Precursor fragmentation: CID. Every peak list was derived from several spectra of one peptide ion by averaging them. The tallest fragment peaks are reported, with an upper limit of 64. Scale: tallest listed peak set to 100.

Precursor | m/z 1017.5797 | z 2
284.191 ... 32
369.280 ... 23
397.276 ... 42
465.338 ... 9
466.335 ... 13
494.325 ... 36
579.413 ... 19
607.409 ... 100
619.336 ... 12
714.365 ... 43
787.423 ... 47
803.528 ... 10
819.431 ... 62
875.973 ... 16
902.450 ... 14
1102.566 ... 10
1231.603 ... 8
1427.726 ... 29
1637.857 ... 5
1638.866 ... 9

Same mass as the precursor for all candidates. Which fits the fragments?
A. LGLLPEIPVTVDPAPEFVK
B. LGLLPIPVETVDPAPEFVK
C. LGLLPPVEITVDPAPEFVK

(B)

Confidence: 99%
Identified fragments: b3 = 284.19; a4 = 369.28; b4 = 397.28; a5 = 466.34; b5 = 494.33; a6 = 579.41; b6 = 607.41; y5 = 619.34; y13^2+ = 714.37; y7 = 787.42; b8 = 803.53; y15^2+ = 819.43; y16^2+ = 875.97; y8 = 902.45; y10 = 1102.57; y11 = 1231.60; y13 = 1427.73; y15 = 1637.86; y15 iso1 = 1638.87